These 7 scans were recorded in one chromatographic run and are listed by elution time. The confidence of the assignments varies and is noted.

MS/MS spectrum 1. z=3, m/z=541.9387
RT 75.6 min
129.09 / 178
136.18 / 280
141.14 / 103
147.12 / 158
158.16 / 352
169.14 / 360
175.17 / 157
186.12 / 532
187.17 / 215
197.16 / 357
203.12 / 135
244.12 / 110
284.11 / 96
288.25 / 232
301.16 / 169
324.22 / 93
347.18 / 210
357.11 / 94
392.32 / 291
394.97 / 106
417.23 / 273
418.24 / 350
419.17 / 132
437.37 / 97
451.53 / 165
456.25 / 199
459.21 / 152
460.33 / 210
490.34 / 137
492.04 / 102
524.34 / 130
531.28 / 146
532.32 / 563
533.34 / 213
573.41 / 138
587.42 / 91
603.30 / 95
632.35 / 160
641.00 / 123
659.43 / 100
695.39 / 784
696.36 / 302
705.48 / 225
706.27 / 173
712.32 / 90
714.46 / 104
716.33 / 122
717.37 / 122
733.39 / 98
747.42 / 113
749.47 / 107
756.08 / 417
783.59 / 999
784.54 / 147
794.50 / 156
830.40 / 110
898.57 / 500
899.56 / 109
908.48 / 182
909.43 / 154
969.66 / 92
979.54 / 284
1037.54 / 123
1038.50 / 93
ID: [+26.0157]-LGFDKENVYDELR
Assignment confidence: probable
PTMs: an acetaldehyde adduct on the N-terminus
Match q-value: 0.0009
Order taken from the database: L1-G2
What each peak is: 136.18 [Y immonium] | 158.16 [y1-NH3] | 169.14 [a2] | 175.17 [y1] | 197.16 [b2] | 288.25 [y2] | 417.23 [y3] | 456.25 [b8-H2O²⁺] | 459.21 [b4] | 532.32 [y4] | 533.34 [y4+i] | 587.42 [b5] | 641.00 [y10²⁺] | 695.39 [y5] | 696.36 [y5+i] | 714.46 [y11²⁺] | 716.33 [b6 or b12-H2O²⁺] | 794.50 [y6] | 830.40 [b7] | 908.48 [y7] | 1037.54 [y8] | 1038.50 [y8+i]

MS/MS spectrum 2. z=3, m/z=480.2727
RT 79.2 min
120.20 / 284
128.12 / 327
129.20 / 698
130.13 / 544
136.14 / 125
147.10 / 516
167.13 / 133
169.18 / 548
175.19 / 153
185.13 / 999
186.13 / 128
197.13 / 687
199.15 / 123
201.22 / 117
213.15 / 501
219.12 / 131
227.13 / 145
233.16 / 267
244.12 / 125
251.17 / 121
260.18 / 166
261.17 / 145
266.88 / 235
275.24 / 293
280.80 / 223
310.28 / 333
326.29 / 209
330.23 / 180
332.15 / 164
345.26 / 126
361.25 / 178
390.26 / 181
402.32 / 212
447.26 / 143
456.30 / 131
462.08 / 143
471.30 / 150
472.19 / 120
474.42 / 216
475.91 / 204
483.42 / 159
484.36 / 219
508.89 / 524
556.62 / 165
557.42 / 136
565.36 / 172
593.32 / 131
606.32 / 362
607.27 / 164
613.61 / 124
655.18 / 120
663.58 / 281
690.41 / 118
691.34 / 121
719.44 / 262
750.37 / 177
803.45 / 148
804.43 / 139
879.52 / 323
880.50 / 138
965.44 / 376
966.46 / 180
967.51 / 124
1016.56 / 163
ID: [+26.0157]-IGILHENFQTLK
Assignment confidence: favoured
What each peak is: 120.20 [F immonium] | 129.20 [y1-H2O] | 147.10 [y1] | 169.18 [a2] | 197.13 [b2] | 260.18 [y2] | 280.80 [b5²⁺] | 310.28 [b3] | 345.26 [b6²⁺] | 361.25 [y3] | 402.32 [b7²⁺] | 471.30 [y4-H2O] | 474.42 [p-H2O³⁺] | 475.91 [b8²⁺] | 508.89 [y8²⁺] | 565.36 [y9²⁺] | 750.37 [y6] | 803.45 [b7] | 879.52 [y7] | 880.50 [y7+i] | 1016.56 [y8]

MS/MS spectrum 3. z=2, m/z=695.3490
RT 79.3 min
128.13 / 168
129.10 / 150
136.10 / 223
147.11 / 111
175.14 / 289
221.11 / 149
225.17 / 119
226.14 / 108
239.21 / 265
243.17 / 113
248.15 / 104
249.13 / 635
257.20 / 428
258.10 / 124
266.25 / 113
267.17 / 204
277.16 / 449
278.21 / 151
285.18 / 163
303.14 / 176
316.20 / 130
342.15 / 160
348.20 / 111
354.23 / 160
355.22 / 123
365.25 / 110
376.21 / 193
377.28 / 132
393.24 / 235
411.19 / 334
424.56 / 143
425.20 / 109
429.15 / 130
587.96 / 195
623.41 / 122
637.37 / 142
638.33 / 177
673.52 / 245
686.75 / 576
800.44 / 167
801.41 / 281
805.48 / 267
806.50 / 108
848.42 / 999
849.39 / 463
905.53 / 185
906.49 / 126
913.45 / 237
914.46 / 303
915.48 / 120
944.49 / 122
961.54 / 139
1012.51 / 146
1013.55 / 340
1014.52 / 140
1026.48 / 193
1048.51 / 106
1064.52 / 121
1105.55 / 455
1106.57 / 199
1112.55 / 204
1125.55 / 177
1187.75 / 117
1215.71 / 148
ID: [+42.0106]-ELGSLPQEAFEK
Assignment confidence: uncertain
What each peak is: 147.11 [y1] | 257.20 [a2] | 267.17 [b2-H2O] | 285.18 [b2] | 342.15 [b3] | 376.21 [y6²⁺] | 411.19 [b4-H2O] | 429.15 [b4] | 623.41 [y5] | 686.75 [p-H2O²⁺] | 848.42 [y7] | 849.39 [y7+i] | 944.49 [y8-NH3] | 961.54 [y8] | 1048.51 [y9] | 1105.55 [y10] | 1106.57 [y10+i]

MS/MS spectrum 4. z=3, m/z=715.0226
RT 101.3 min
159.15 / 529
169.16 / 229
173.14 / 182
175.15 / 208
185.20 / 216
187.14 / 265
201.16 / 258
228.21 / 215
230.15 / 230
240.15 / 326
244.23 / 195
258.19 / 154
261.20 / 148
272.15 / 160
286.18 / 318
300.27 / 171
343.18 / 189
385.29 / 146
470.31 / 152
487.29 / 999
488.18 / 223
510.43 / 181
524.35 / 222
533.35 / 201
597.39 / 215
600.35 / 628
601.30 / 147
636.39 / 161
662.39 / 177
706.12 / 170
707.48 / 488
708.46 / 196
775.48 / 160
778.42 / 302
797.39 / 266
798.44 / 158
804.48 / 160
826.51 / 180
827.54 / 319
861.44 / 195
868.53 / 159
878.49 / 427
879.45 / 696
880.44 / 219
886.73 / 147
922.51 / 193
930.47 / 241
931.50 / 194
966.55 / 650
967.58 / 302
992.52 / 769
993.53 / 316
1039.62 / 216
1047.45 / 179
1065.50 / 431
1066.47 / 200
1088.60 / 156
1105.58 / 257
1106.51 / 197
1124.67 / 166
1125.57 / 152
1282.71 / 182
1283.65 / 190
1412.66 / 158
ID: VSALTQMESAC[+125.0477]VSIHEALK isolated at M+1
Assignment confidence: probable
Close rivals: VSALTQ[+0.9840]MESAC[+125.0477]VSIHEALK - outside chance
A deamidated peptide is hard to tell from a heavier isotope of the unmodified one.
PTMs: N-ethylmaleimide on C11
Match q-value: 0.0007
Order taken from the database: V1-S2, T5-Q6, M7-E8, S9-A10, C11-V12, S13-I14, H15-K19
What each peak is (first sequence): 159.15 [a2] | 169.16 [b2-H2O] | 187.14 [b2] | 230.15 [a3] | 240.15 [b3-H2O] | 258.19 [b3] | 597.39 [y5] | 600.35 [b6] | 601.30 [b6+i] | 797.39 [y7] | 798.44 [y7+i] | 886.73 [y15²⁺] | 1124.67 [y9] | 1282.71 [y11]

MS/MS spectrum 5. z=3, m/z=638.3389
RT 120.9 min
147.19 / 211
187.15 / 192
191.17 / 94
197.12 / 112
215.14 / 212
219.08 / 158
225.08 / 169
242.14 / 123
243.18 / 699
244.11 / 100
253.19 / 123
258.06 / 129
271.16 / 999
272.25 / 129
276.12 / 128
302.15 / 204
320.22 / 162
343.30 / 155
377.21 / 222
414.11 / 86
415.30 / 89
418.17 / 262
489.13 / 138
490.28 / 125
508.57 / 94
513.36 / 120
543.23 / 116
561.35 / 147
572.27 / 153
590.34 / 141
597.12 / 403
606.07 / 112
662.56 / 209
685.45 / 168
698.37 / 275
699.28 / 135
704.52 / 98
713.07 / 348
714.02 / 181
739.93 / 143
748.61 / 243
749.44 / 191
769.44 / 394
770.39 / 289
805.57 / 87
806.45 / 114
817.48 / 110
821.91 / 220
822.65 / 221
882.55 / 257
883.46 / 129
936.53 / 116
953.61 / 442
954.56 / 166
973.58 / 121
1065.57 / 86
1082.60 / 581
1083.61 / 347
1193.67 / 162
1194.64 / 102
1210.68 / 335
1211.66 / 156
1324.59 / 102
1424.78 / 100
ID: [+42.0106]-VEFATLQEALAHALTEK
Assignment confidence: probable
PTMs: acetylation on the N-terminus
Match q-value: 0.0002
Source protein: Nuclear mitotic apparatus protein 1 (NUMA1, Q14980)
Order taken from the database: V1-E2
What each peak is: 147.19 [y1] | 243.18 [a2] | 253.19 [b2-H2O] | 271.16 [b2] | 276.12 [y2] | 377.21 [y3] | 418.17 [b3] | 489.13 [b4] | 490.28 [y4] | 561.35 [y5] | 572.27 [b5-H2O] | 590.34 [b5] | 606.07 [y11²⁺] | 662.56 [y12²⁺] | 685.45 [b6-H2O] | 698.37 [y6] | 699.28 [y6+i] | 713.07 [y13²⁺] | 748.61 [y14²⁺] | 769.44 [y7] | 821.91 [y15²⁺] | 882.55 [y8] | 883.46 [y8+i] | 936.53 [y9-NH3] | 953.61 [y9] | 954.56 [y9+i] | 1065.57 [y10-NH3] | 1082.60 [y10] | 1083.61 [y10+i] | 1193.67 [y11-NH3] | 1194.64 [y11-NH3+i] | 1210.68 [y11] | 1211.66 [y11+i] | 1424.78 [y13]

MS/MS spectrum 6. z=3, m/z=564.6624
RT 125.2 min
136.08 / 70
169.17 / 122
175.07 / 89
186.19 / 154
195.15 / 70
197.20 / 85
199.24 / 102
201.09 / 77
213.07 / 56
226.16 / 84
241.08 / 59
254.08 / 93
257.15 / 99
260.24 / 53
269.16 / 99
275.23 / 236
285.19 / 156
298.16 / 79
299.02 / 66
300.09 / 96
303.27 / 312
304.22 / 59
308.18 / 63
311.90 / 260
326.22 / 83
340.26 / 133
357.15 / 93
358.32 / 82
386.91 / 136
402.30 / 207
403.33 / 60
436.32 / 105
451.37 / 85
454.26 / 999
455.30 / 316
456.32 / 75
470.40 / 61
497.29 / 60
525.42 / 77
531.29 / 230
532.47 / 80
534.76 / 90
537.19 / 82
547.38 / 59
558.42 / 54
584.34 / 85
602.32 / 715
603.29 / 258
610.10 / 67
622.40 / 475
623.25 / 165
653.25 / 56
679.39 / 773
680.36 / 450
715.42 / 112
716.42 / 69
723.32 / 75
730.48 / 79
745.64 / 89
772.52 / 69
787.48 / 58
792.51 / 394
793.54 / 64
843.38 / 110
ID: [+42.0106]-LFVEALGQIGPAPPLK
Assignment confidence: probable
PTMs: acetylation on the N-terminus
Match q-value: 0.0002
Order taken from the database: L1-F2, L15-K16
What each peak is: 260.24 [y2] | 275.23 [a2] | 285.19 [b2-H2O] | 303.27 [b2] | 311.90 [y6²⁺] | 340.26 [y3-NH3 or y7²⁺] | 357.15 [y3] | 402.30 [b3] | 403.33 [b3+i] | 436.32 [y4-H2O] | 454.26 [y4] | 455.30 [y4+i] | 525.42 [y5] | 531.29 [b4] | 532.47 [b4+i] | 584.34 [b5-H2O or b11²⁺] | 602.32 [b5] | 603.29 [b5+i] | 622.40 [y6] | 623.25 [y6+i] | 679.39 [y7] | 680.36 [y7+i] | 715.42 [b6] | 772.52 [b7] | 792.51 [y8] | 793.54 [y8+i]

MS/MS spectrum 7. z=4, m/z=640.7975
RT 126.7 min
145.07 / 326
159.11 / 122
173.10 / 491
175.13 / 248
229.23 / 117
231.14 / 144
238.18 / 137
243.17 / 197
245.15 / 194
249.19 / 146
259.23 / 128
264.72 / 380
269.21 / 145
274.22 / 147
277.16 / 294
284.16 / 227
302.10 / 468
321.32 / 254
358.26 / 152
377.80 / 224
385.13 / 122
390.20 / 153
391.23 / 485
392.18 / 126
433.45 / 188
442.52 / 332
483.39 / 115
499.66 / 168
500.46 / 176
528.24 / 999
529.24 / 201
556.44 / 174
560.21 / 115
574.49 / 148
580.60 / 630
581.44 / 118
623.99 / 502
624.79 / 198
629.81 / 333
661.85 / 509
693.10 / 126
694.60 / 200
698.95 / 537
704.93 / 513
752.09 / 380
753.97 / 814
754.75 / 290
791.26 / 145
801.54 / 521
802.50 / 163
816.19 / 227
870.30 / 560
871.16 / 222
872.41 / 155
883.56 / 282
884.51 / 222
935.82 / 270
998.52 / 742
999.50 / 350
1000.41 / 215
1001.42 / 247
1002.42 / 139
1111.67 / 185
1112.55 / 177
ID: N[+0.9840]GEFELMHVDEFIDELLHSER
Assignment confidence: probable
PTMs: deamidation on N1
Source protein: Pre-mRNA-splicing factor 38A (PRPF38A, Q8NAV1)
Order taken from the database: N1-G2, S19-E20
What each peak is: 145.07 [a2] | 173.10 [b2] | 175.13 [y1] | 264.72 [y4²⁺] | 274.22 [a3] | 284.16 [b3-H2O] | 302.10 [b3] | 321.32 [y5²⁺] | 377.80 [y6²⁺] | 391.23 [y3] | 392.18 [y3+i] | 442.52 [y7²⁺] | 528.24 [y4] | 529.24 [y4+i] | 556.44 [y9²⁺] | 560.21 [b5-H2O] | 580.60 [y14³⁺] | 623.99 [y15³⁺] | 629.81 [y10²⁺] | 661.85 [y16³⁺] | 694.60 [y11²⁺] | 704.93 [y17³⁺] | 752.09 [y12²⁺] | 753.97 [y18³⁺] | 801.54 [y13²⁺] | 870.30 [y14²⁺] | 883.56 [y7] | 935.82 [y15²⁺] | 998.52 [y8] | 999.50 [y8+i] | 1111.67 [y9]

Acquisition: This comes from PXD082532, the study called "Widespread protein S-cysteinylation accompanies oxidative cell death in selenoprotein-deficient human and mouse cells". The study's record names Homo sapiens and Mus musculus. enzyme=trypsin. Acquisition details: instrument Orbitrap Fusion Lumos, fragmentation HCD. Expect fragment mass errors of up to 0.5 m/z.